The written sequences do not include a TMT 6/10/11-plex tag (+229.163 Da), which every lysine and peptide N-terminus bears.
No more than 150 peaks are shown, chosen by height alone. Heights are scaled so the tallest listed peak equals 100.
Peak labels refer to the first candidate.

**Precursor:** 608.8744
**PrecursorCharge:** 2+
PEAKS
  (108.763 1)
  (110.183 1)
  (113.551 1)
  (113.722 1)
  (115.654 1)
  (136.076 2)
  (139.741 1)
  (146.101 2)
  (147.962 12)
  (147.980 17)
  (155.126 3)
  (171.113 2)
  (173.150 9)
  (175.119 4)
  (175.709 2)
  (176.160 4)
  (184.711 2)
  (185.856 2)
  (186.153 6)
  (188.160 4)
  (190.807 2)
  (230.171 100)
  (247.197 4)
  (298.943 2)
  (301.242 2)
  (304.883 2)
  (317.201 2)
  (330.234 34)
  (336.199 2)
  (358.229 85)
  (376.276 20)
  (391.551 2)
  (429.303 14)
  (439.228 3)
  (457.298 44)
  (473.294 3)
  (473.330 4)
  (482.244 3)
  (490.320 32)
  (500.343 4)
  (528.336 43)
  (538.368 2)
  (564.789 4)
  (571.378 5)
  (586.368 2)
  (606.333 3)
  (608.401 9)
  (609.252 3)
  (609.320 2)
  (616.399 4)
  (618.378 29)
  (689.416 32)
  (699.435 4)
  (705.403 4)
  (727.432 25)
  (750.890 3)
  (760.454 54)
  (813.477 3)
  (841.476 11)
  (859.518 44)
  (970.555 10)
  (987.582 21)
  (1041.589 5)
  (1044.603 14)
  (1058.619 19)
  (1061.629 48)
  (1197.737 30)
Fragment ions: 376.28 y1+, 490.32 y2+, 618.38 y3+, 689.42 y4+, 760.45 y5+, 859.52 y6+, 358.23 b1+, 457.30 b2+, 528.34 b3+, 727.43 b5+, 841.48 b6+, 473.29 y2-NH3+, 330.23 a1+, 429.30 a2+, 500.34 a3+, 699.44 a5+, 813.48 a6+, 171.11 internal-VA, 230.17 whole tag
Putative peptide: QVAAQNK - near certain, 99%
Chemical formula: C47[13C]8H95N13[15N]2O15
Theoretical neutral mass: 1215.7341 Da
Error: +0.1 ppm
Cleavages seen: 6 of 6
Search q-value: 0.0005
From protein: 2'-5'-oligoadenylate synthase 3 (OAS3, A0A8C0PKB3)
Precursor neutral mass: 1215.734 Da
Residues the ladder does not order: none

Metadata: Sample source (organism): Canis lupus familiaris. Sample details: strain: MDCK-II. The protease here was trypsin. The data come from Orbitrap Fusion Lumos.